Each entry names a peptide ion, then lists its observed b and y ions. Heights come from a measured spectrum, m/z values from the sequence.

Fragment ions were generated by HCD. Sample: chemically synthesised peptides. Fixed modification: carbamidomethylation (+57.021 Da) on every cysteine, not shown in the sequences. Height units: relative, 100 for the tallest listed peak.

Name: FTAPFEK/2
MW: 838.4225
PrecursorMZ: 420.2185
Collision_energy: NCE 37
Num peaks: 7
147.113 85 y1
249.123 22 b2
276.155 36 y2
423.224 23 y3
520.277 100 y4
591.314 25 y5
692.361 17 y6

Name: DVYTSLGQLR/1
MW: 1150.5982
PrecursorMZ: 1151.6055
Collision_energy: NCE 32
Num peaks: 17
175.119 43 y1
215.103 6 b2
288.203 7 y2
378.166 13 b3
416.262 2 y3
473.283 7 y4
479.214 10 b4
566.246 4 b5
586.367 8 y5
673.399 8 y6
679.330 6 b6
736.351 8 b7
774.447 7 y7
864.410 4 b8
937.510 7 y8
977.494 4 b9
1036.579 100 y9

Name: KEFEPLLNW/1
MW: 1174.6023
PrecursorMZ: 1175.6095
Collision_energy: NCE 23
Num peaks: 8
534.256 13 b4
642.361 100 y5
744.393 25 b6
771.404 11 y6
857.477 94 b7
918.472 11 y7
971.520 63 b8
1047.515 6 y8

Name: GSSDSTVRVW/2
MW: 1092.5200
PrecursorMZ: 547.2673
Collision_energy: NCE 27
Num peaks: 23
145.061 31 b2
205.097 51 y1
232.093 4 b3
304.166 21 y2
330.695 1 y5^2
347.120 18 b4
374.211 4 y6^2
395.688 6 b8^2
431.725 2 y7^2
434.152 10 b5
445.222 3 b9^2
460.267 52 y3
475.241 8 y8^2
518.757 3 y9^2
535.199 5 b6
559.335 59 y4
634.268 2 b7
660.383 68 y5
747.415 100 y6
790.369 25 b8
862.442 83 y7
889.437 37 b9
949.474 43 y8

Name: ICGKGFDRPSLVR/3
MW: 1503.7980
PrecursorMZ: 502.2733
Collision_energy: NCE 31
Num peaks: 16
175.119 10 y1
274.122 9 b2
331.143 1 b3
364.232 10 y6^2
421.746 1 y7^2
467.732 2 b8^2
495.280 2 y8^2
523.791 22 y9^2
559.774 1 b10^2
571.356 6 y5
587.838 8 y10^2
616.349 100 y11^2
663.328 1 b6
665.850 1 b12^2
696.364 80 y12^2
727.457 2 y6